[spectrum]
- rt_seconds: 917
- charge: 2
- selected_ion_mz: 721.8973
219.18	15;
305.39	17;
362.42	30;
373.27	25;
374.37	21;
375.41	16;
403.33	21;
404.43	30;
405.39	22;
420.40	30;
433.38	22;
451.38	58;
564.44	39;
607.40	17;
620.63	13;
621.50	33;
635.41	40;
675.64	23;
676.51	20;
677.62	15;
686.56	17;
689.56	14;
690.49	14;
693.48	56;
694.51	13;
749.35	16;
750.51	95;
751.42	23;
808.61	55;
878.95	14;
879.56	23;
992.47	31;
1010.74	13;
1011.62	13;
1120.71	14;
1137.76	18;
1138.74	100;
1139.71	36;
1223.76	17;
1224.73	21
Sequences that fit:
1. [iTRAQ8plex]-GASDDEIK[iTRAQ8plex], probability 99%
Theoretical neutral mass: 1441.7874 Da
Error: -5.1 ppm
Bonds covered: 6 of 7
Protein match: DnaJ (Hsp40) homolog, subfamily B, member 1 (Predicted), isoform CRA_a (Dnajb1_predicted, A6IYD8)
Protein positions: 14-21
Order taken from the database: S3-D4
Ion assignments: 750.51 (b5), 451.38 (y1), 693.48 (y3), 808.61 (y4), 635.41 (b4), 564.44 (y2), 992.47 (b7), 362.42 (b1), 675.64 (y3-H2O), 879.56 (b6), 751.42 (b5 13C), 433.38 (b2), 607.40 (a4), 1010.74 (y6), 694.51 (y3 13C)

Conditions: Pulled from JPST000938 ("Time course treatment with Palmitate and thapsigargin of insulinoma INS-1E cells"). The biological material was derived from Rattus rattus. The sample: material: INS-1E insulinoma cells; strain: INS-1E. Enzyme used for proteolysis: trypsin. Which instrument and fragmentation? LTQ Orbitrap Velos and CID. Fragment tolerance: 0.5 m/z.